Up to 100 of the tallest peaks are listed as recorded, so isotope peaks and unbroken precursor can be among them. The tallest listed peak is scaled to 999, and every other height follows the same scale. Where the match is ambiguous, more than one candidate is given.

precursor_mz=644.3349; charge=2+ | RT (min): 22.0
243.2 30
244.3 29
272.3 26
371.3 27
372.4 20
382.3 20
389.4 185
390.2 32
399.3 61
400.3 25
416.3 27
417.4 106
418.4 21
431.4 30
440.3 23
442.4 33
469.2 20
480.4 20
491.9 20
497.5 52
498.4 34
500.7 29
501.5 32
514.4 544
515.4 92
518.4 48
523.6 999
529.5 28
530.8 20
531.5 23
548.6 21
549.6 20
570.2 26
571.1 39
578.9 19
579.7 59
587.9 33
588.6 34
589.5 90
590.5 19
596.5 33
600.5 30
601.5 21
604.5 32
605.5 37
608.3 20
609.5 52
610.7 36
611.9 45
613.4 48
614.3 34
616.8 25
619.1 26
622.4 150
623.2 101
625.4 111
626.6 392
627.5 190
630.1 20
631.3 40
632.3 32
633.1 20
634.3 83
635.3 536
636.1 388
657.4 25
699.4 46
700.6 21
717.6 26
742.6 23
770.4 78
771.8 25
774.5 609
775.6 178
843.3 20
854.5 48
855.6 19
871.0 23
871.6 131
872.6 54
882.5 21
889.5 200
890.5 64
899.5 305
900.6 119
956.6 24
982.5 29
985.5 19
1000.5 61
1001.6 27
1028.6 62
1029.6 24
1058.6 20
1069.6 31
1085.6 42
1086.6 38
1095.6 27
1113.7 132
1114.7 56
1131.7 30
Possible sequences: {"IERDGQAETLR": "99%"}
PTMs: none; Monoisotopic mass: 1286.6579 Da; Precursor mass error: -2.0 ppm; Matched intensity: 58%; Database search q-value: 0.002; Peptide ends: one end was not made by the enzyme; Order taken from the database: I1-E2, G5-Q6
Labelled peaks: 243.2 [b2] | 382.3 [b3-17] | 389.4 [y3] | 390.2 [y3 M+1] | 399.3 [b3] | 514.4 [b4] | 515.4 [b4 M+1] | 518.4 [y4] | 523.6 [y9^2] | 589.5 [y5] | 590.5 [y5 M+1] | 635.3 [parent-18^2] | 770.4 [b7] | 774.5 [y7] | 775.6 [y7 M+1] | 871.6 [y8-18 or a8] | 882.5 [b8-17] | 889.5 [y8] | 890.5 [y8 M+1] | 899.5 [b8] | 900.6 [b8 M+1] | 982.5 [b9-18] | 1000.5 [b9] | 1001.6 [b9 M+1] | 1028.6 [y9-17] | 1029.6 [y9-17 M+1] | 1095.6 [b10-18] | 1113.7 [b10] | 1114.7 [b10 M+1]

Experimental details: Sample origin: Magallana gigas. Conditions of this sample: material: gill mitochondria. Proteins were cut into peptides with trypsin. The peptide ions were fragmented by CID. Expect fragment mass errors of up to 0.5 m/z.